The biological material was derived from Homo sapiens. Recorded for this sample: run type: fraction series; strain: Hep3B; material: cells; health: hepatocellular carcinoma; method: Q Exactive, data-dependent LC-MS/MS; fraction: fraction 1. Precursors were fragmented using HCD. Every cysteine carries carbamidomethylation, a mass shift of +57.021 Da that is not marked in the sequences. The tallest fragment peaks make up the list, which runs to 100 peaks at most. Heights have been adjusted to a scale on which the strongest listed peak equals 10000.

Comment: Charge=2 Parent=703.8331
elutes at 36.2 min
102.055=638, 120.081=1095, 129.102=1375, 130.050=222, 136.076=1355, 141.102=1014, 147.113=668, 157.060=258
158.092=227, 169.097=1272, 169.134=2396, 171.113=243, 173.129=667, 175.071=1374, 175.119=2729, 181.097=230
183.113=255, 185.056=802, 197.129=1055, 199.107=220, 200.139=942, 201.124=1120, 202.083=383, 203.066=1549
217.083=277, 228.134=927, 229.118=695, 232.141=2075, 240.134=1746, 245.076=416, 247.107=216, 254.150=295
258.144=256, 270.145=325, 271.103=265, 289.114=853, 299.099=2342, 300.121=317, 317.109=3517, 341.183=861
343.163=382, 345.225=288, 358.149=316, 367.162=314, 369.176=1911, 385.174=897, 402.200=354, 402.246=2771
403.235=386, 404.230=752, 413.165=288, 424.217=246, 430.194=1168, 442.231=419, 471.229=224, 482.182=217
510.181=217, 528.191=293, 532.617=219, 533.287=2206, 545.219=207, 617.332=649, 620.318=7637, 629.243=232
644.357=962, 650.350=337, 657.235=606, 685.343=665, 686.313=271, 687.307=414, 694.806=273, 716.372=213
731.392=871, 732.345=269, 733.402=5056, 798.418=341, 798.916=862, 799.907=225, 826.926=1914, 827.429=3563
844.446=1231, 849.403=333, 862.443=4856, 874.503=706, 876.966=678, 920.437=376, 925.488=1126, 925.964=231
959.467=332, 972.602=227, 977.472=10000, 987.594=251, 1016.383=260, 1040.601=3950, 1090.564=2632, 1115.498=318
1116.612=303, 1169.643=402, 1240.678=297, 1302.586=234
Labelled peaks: imm E 102.055, y1-NH3+ 158.092, internal GL 171.113, internal LS-CO 173.129, a2+ 175.071, y1+ 175.119, internal LS-H2O 183.113, b2-H2O+ 185.056, internal NL-CO 200.139, internal LS 201.124, internal SN 202.083, b2+ 203.066, internal DE-CO 217.083, internal NL 228.134, internal LD 229.118, y2+ 232.141, internal DE 245.076, a3+ 289.114, b3-H2O+ 299.099, b3+ 317.109, internal NLD 343.163, y3+ 345.225, a4+ 402.200, y4+ 402.246, b4-NH3+ 413.165, b4+ 430.194, b5-NH3+ 528.191, y5+ 533.287, b5+ 545.219, y6+ 620.318, b6-NH3+ 657.235, y7-NH3+ 716.372, y7+ 733.402, y8+ 862.443, y9-H2O+ 959.467, y9+ 977.472, y10+ 1090.564
Sequence: DSNLDELSMGLGR
Confidence: 99%
Other possibilities: none close
Calculated mass: 1405.6507 Da
Precursor mass error: +0.6 ppm
Cleavages seen: 11 of 12
Protein: Synaptosomal-associated protein 29 (SNAP29, O95721)
Protein positions: 203-215
Neutral mass: 1405.652 Da